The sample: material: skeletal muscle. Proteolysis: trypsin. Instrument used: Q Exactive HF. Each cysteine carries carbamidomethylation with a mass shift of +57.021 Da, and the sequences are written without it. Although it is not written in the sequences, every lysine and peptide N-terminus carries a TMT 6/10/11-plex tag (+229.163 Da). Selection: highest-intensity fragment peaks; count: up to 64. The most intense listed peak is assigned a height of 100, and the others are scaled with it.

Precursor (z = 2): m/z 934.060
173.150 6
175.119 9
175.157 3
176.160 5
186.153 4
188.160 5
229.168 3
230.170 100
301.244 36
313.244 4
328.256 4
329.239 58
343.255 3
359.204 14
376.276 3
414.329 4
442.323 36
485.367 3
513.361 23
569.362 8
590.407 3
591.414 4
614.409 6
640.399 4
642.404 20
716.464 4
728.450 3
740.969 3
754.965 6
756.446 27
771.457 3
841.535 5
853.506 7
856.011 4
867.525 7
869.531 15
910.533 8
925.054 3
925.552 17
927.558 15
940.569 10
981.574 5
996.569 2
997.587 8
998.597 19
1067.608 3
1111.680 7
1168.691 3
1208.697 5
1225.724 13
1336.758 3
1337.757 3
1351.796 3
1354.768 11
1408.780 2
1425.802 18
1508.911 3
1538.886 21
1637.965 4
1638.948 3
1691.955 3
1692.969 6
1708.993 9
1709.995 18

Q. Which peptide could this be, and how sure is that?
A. VLAENLAGPGKPSR
Estimated confidence: 0.90

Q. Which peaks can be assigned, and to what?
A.
m/z 175.119: y1 +R
m/z 359.204: y3 +PS
m/z 716.464: y4 +K
m/z 927.558: y7 +GPG
m/z 998.597: y8 +A
m/z 1111.680: y9 +L
m/z 1225.724: y10 +N
m/z 1354.768: y11 +E
m/z 1425.802: y12 +A
m/z 1538.886: y13 +L
m/z 329.239: b1 +V
m/z 442.323: b2 +L
m/z 513.361: b3 +A
m/z 642.404: b4 +E
m/z 756.446: b5 +N
m/z 869.531: b6 +L
m/z 940.569: b7 +A
m/z 997.587: b8 +G
m/z 1508.911: b11 +PGK
m/z 754.965: b11++
m/z 853.506: y6-NH3
m/z 910.533: y7-NH3
m/z 981.574: y8-NH3
m/z 1208.697: y10-NH3
m/z 1336.758: y11-H2O
m/z 1408.780: y12-NH3
m/z 301.244: a1
m/z 414.329: a2
m/z 485.367: a3
m/z 614.409: a4
m/z 728.450: a5
m/z 841.535: a6
m/z 925.054: parent-H2O++
m/z 925.552: parent-NH3++
m/z 569.362: int(GPGK)
m/z 230.170: cleaved tag
m/z 1337.757: y11-H2O M+1

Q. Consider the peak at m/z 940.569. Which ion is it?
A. The signal at m/z 940.569 is annotated b7: the first 7 residues (VLAENLA), charge 1+.

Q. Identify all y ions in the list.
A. y1, y3, y4, y7, y8, y9, y10, y11, y12 and y13.

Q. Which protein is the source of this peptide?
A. Titin (Ttn, A2ASS6), residues 15746 to 15759.